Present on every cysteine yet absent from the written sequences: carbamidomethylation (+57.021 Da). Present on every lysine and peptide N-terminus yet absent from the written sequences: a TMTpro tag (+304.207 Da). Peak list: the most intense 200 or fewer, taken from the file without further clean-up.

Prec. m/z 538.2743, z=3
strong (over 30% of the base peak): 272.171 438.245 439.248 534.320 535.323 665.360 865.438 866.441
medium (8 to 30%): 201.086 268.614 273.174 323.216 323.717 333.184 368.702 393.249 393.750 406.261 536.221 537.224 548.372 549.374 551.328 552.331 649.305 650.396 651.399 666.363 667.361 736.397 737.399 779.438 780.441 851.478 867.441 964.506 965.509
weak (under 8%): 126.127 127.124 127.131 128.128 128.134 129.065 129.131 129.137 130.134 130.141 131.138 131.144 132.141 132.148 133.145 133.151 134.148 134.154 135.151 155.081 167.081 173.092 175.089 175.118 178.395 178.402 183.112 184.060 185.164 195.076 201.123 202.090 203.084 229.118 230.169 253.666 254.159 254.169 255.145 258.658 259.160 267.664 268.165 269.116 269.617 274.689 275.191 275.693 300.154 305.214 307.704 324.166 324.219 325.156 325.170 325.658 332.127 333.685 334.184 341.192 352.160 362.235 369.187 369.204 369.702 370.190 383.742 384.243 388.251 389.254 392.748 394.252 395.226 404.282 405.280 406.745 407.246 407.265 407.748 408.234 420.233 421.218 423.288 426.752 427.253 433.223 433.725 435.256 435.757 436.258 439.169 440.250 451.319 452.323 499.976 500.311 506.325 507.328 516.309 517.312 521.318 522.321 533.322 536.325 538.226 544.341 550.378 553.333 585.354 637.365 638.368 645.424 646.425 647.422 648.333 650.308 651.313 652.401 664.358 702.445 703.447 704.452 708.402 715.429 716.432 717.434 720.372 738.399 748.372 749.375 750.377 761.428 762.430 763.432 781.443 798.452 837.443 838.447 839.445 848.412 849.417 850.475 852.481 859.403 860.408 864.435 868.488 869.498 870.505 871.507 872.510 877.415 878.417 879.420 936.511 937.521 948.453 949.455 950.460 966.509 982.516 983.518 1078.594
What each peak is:
y1: 175.12
y2: 272.17
y3: 439.17
y4: 536.22
y4++: 268.61
y5: 649.31
y5++: 325.16
y6: 748.37
y7: 877.42
y8: 948.45
b1: 406.26
b2: 534.32
b3: 665.36
b4: 736.40
b5: 865.44
b6: 964.51
y2-H2O: 254.16
y2-NH3: 255.15
y3-H3PO4: 341.19
y4-H3PO4: 438.25
y5-H3PO4: 551.33
y6-H3PO4: 650.40
y7-H3PO4: 779.44
y7-H2O: 859.40
y8-H3PO4: 850.48
b2-H2O: 516.31
b3-NH3: 648.33
b5-NH3: 848.41
a2: 506.33
a3: 637.37
a4: 708.40
a5: 837.44
a6: 936.51
int. AE-CO: 173.09
int. MA-CO: 175.09
int. AE: 201.09
int. EV-CO: 201.12
int. MA: 203.08
int. EV: 229.12
int. AEV: 300.15
int. MAE: 332.13
intact tag: 305.21
reporter: 126.13
reporter: 127.12
reporter: 127.13
reporter: 128.13
reporter: 128.13
reporter: 129.13
reporter: 129.14
reporter: 130.13
reporter: 130.14
reporter: 131.14
reporter: 131.14
reporter: 132.14
reporter: 132.15
reporter: 133.15
reporter: 133.15
reporter: 134.15
reporter: 134.15
reporter: 135.15
int. AE M+1: 202.09
y4++ M+1: 269.12
y4++ M+2: 269.62
y2 M+1: 273.17
b1 M+1: 407.27
y4-H3PO4 M+1: 439.25
y4-H3PO4 M+2: 440.25
a2 M+1: 507.33
b2-H2O M+1: 517.31
b2 M+1: 535.32
b2 M+2: 536.33
y4 M+1: 537.22
y4 M+2: 538.23
y5-H3PO4 M+1: 552.33
y5-H3PO4 M+2: 553.33
a3 M+1: 638.37
y5 M+1: 650.31
y5 M+2: 651.31
b3 M+1: 666.36
b3 M+2: 667.36
b4 M+1: 737.40
b4 M+2: 738.40
a5 M+1: 838.45
a5 M+2: 839.45
b5 M+1: 866.44
b5 M+2: 867.44
a6 M+1: 937.52
Shortlist:
1) TQMAEVLPS(ph)PR (confidence 99%)
Precursor mass error: -0.3 ppm; Explained intensity: 67%; Bond coverage: 10 of 10; Protein: DNA topoisomerase 2-alpha (TOP2A, P11388); Residues: 1205-1215; Organism: Homo sapiens; Precursor neutral mass: 1611.801 Da

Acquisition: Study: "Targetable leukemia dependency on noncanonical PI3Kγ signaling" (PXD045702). The sample was taken from Homo sapiens. Cleavage enzyme: trypsin. Instrument and fragmentation method: Orbitrap Fusion Lumos, HCD.